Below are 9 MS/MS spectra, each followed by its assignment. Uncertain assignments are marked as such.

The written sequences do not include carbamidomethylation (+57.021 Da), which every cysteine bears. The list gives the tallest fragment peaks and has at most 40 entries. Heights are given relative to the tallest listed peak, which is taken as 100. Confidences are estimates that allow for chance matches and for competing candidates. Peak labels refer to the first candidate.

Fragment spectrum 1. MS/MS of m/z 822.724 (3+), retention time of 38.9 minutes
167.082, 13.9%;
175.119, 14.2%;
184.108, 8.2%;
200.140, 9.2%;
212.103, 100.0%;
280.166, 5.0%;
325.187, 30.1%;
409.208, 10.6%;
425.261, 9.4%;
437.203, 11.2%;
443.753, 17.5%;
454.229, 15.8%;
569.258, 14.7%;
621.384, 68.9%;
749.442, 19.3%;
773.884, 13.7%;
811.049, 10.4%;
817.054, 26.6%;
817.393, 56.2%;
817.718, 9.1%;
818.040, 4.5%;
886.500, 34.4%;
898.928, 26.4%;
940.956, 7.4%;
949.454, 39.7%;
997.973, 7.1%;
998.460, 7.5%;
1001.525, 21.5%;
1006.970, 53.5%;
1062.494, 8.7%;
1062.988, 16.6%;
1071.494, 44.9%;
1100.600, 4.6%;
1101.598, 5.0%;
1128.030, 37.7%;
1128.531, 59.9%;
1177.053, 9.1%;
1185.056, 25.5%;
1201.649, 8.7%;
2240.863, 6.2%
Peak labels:
- 212.103: b2
- 621.384: y5
- 1128.531: y19²⁺+i
- 817.393: y14²⁺
- 1006.970: y17²⁺
- 1071.494: y18²⁺
- 949.454: y16²⁺
- 1128.030: y19²⁺
- 886.500: y7
- 325.187: b3
- 817.054: precursor-NH3³⁺
- 898.928: y15²⁺
- 1185.056: y20²⁺
- 1001.525: y8
- 749.442: y6
- 443.753: y7²⁺
- 1062.988: y18-NH3²⁺
- 454.229: b4
- 569.258: b5
- 175.119: y1
- 773.884: y13²⁺
- 437.203: b4-NH3
- 425.261: y3
- 1062.494: y18-H2O²⁺
- 1201.649: y10
- 184.108: a2
- 998.460: y17-NH3²⁺
- 997.973: y17-H2O²⁺
- 1101.598: y9+i
- 1100.600: y9
Proposed sequence: PNLEDTYSSEETVDHQPVHLR
P(correct): 0.99
Modified residues: none
Residues whose order the peaks leave open: S9-E11, P17-V18, H19-L20

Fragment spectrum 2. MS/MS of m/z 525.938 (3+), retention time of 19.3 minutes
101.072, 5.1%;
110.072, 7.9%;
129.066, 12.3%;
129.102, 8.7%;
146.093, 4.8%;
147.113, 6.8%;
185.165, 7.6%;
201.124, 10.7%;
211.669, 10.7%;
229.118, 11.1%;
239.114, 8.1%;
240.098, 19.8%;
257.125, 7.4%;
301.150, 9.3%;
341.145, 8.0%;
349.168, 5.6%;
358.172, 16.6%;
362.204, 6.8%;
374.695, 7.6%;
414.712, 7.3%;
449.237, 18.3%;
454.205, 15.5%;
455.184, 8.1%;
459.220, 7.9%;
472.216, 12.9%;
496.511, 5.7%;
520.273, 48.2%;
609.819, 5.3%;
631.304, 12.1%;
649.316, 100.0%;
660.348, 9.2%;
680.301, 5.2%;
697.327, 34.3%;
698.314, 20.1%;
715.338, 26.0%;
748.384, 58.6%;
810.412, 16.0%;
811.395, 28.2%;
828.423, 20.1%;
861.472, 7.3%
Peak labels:
- 649.316: y6
- 748.384: y7
- 520.273: y5
- 698.314: b6-NH3
- 449.237: y4
- 631.304: y6-H2O
- 229.118: int DI
- 201.124: int DI-CO
- 129.102: y1-H2O
- 374.695: y7²⁺
- 861.472: y8
- 362.204: y3
- 147.113: y1
- 349.168: b6-H2O²⁺
- 101.072: imm(Q)
Proposed sequence: (carb)-SQGRKDIVEASSQK
P(correct): 0.90
Modified residues: carbamylation on the N-terminus
Residues whose order the peaks leave open: S1-D6, S12-Q13

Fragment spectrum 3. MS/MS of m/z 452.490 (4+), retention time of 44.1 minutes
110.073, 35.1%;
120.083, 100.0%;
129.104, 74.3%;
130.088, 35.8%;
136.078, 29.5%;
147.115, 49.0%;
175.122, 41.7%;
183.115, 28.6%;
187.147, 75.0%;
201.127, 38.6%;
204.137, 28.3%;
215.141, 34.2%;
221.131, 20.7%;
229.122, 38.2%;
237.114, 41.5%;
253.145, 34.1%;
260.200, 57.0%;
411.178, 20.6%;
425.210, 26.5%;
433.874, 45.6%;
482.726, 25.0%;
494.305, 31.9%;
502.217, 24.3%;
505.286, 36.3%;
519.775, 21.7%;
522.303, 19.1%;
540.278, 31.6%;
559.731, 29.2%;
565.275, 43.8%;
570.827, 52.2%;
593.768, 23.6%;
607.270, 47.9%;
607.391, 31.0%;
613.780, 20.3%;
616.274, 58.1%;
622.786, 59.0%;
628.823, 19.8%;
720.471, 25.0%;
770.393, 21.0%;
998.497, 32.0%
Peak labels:
- 120.083: imm(F)
- 129.104: y1-H2O
- 260.200: y2
- 147.115: y1
- 130.088: y1-NH3
- 494.305: y4
- 607.391: y5
- 136.078: imm(Y)
- 720.471: y6
Proposed sequence: TEFKATMYN(deam)LLAYIK
P(correct): 0.80
Not ruled out: TEFKATMYNLLAYIK picked at isotope +1 [0.10]

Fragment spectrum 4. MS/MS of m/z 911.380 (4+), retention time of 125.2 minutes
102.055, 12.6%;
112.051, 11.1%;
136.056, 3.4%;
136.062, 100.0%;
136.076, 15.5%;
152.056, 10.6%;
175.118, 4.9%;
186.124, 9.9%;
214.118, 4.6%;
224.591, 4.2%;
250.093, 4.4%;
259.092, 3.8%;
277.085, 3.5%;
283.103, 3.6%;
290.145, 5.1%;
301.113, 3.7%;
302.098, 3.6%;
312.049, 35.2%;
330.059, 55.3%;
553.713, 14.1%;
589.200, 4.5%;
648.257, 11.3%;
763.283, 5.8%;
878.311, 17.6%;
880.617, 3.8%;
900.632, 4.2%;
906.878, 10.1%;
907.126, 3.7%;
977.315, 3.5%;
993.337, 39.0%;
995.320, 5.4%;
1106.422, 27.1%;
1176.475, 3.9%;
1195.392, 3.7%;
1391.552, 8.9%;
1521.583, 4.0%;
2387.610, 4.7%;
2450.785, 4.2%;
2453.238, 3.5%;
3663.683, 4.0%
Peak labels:
- 993.337: y8
- 1106.422: y9
- 878.311: y7
- 553.713: y9²⁺
- 102.055: imm(E)
- 648.257: y5
- 906.878: precursor-H2O⁴⁺
- 1391.552: y12
- 763.283: y6
- 290.145: y2
- 175.118: y1
- 301.113: int GGAD
- 907.126: precursor-NH3⁴⁺
- 302.098: int ADD
Proposed sequence: KKDETN(deam)VKMESEGGADDSAEEGDLLDDDDNEDR
P(correct): 0.75
Not ruled out: KKDETNVKMESEGGADDSAEEGDLLDDDDNEDR picked at isotope +1 [0.15]

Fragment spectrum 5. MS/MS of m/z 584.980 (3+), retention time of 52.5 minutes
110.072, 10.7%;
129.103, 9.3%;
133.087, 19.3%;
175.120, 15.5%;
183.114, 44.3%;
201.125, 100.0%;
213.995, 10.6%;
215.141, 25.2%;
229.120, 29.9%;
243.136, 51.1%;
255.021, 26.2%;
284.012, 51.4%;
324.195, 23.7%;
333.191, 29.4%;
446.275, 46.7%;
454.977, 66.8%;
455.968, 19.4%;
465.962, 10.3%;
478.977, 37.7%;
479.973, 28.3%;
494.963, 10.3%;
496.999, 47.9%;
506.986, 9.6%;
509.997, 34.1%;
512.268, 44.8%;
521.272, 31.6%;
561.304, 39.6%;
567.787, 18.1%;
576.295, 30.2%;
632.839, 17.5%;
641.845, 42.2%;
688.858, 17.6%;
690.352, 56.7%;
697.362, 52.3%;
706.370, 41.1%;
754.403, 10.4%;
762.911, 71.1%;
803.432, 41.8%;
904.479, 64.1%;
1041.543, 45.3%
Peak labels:
- 201.125: a2
- 762.911: y13²⁺
- 904.479: y8
- 690.352: y6
- 697.362: y12-H2O²⁺
- 243.136: int LE
- 446.275: y4
- 1041.543: y9
- 512.268: y9-H2O²⁺
- 641.845: y11²⁺
- 803.432: y7
- 706.370: y12²⁺
- 561.304: y5
- 521.272: y9²⁺
- 576.295: y10-H2O²⁺
- 229.120: b2
- 333.191: y3
- 215.141: int TL
- 324.195: b3-H2O
- 632.839: y11-H2O²⁺
- 175.120: y1
- 110.072: imm(H)
- 754.403: y13-NH3²⁺
Proposed sequence: Q(deam)VLELQHTLEDLSAR
P(correct): 0.99
Modified residues: deamidation on Q1
Residues whose order the peaks leave open: Q1-V2, L5-Q6, S13-A14

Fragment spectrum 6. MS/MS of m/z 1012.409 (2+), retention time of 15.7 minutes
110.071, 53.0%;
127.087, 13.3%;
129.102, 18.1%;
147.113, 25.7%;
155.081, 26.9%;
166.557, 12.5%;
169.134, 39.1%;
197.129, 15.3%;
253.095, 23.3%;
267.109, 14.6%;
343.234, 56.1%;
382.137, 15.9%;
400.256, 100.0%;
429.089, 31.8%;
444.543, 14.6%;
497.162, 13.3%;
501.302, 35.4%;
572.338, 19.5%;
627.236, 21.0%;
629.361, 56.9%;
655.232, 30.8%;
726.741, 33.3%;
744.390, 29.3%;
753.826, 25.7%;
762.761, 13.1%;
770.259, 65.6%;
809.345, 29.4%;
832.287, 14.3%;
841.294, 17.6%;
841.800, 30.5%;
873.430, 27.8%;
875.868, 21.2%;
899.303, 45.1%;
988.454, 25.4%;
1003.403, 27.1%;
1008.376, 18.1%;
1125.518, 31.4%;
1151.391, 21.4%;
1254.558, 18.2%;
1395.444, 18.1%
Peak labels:
- 400.256: y4
- 770.259: b7
- 629.361: y7
- 343.234: y3
- 110.071: imm(H)
- 899.303: b8
- 169.134: int PV-CO
- 501.302: y5
- 726.741: b13²⁺
- 1125.518: y11
- 655.232: b6
- 841.800: b16²⁺+i
- 809.345: y15-H2O²⁺
- 744.390: y8
- 873.430: y9
- 1003.403: precursor-H2O²⁺
- 155.081: int GP
- 147.113: y1
- 753.826: y14²⁺
- 988.454: y10
- 253.095: int HD
- 1151.391: b10
- 875.868: y16²⁺
- 627.236: a6
- 572.338: y6
- 1254.558: y12
- 1395.444: b12
- 129.102: y1-H2O
- 841.294: b16²⁺
- 382.137: int DEH
- 197.129: int PV
- 267.109: int EH
- 832.287: b16-H2O²⁺
- 127.087: int GP-CO
- 497.162: int DDEH
Proposed sequence: ASDDEHDEHDEN(deam)GATGPVK
P(correct): 0.99
Modified residues: deamidation on N12
Residues whose order the peaks leave open: A1-D3, D4-E5, P17-V18

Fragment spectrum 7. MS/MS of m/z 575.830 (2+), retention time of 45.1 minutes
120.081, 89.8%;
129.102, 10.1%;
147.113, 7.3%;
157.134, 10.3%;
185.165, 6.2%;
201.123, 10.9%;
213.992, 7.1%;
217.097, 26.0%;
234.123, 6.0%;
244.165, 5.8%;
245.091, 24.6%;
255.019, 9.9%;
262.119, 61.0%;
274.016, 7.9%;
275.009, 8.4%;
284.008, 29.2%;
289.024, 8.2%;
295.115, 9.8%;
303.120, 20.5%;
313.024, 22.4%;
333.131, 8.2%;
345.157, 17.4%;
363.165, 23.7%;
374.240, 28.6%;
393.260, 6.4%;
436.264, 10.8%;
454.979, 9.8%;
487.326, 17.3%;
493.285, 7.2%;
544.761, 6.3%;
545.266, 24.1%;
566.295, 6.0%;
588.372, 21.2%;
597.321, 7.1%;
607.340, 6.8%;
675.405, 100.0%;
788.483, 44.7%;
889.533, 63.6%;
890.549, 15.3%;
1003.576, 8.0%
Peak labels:
- 675.405: y6
- 120.081: imm(F)
- 889.533: y8
- 262.119: b2
- 788.483: y7
- 374.240: y3
- 245.091: b2-NH3
- 545.266: b5-H2O
- 363.165: b3
- 588.372: y5
- 345.157: b3-H2O
- 487.326: y4
- 201.123: int LS
- 436.264: y8-H2O²⁺
- 129.102: y1-H2O
- 1003.576: y9
- 147.113: y1
- 493.285: y9-H2O²⁺
- 234.123: a2
Proposed sequence: FNTLSTINLK
P(correct): 0.99
Modified residues: none
Residues whose order the peaks leave open: N8-L9

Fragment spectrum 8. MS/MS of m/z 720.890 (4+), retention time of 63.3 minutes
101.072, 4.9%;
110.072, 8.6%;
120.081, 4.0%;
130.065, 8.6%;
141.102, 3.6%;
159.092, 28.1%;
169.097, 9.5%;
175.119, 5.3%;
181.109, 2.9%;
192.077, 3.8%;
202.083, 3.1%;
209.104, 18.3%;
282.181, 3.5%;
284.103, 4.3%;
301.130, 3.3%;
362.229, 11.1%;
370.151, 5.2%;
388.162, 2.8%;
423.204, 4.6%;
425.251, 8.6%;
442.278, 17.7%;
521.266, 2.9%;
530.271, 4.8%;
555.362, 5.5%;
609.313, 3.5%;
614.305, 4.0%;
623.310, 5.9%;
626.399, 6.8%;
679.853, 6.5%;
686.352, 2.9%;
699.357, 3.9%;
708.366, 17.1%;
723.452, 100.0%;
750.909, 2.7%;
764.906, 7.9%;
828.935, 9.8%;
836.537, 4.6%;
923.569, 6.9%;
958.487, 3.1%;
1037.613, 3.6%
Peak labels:
- 723.452: y7
- 159.092: imm(W)
- 209.104: b2
- 442.278: y4
- 708.366: b13²⁺
- 362.229: y7²⁺
- 828.935: b15²⁺
- 169.097: int PA
- 110.072: imm(H)
- 425.251: y4-NH3
- 764.906: b14²⁺
- 923.569: y9
- 626.399: y6
- 679.853: b12²⁺
- 623.310: b11²⁺
- 555.362: y5
- 175.119: y1
- 370.151: int WNS-H2O
- 101.072: imm(Q)
- 530.271: b10²⁺
- 836.537: y8
- 423.204: b8²⁺
- 614.305: b11-H2O²⁺
- 699.357: b13-H2O²⁺
- 141.102: int PA-CO
- 1037.613: y10
- 282.181: int LPA
- 301.130: int WN
- 202.083: int NS
- 958.487: b9
- 521.266: b10-H2O²⁺
- 181.109: a2
- 388.162: int WNS
Proposed sequence: AHNGSLQHLTWLGLQWNSLPALPGIR picked at isotope +1
P(correct): 0.85
Modified residues: none
Residues whose order the peaks leave open: A1-H2, N3-H8, P23-I25

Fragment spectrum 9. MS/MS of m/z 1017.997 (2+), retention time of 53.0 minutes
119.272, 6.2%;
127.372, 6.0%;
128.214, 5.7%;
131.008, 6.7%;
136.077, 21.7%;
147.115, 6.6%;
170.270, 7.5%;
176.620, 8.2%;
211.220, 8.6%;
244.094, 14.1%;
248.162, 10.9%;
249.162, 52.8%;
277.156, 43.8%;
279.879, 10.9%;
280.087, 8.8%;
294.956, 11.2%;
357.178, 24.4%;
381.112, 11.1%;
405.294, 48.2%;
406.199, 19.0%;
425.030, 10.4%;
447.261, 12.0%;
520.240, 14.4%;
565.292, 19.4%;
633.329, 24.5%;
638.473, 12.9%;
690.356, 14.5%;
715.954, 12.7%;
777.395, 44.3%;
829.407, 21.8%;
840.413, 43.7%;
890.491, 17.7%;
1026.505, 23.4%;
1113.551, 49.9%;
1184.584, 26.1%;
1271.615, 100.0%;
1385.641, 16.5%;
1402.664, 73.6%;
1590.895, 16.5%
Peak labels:
- 1271.615: y12
- 1402.664: y13
- 249.162: a2
- 1113.551: y10
- 277.156: b2
- 840.413: y7
- 1184.584: y11
- 633.329: b5
- 357.178: int IEN
- 1026.505: y9
- 136.077: imm(Y)
- 565.292: y5
- 406.199: b3
- 1385.641: y13-NH3
- 520.240: b4
- 244.094: int EN
- 248.162: y2
- 147.115: y1
Proposed sequence: YIENLMSASSVFQTTDTK
P(correct): 0.99
Modified residues: none
Residues whose order the peaks leave open: Y1-I2, S10-V11, F12-Q13, T14-D16

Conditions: Organism(s): Homo sapiens. Which fragmentation method? HCD.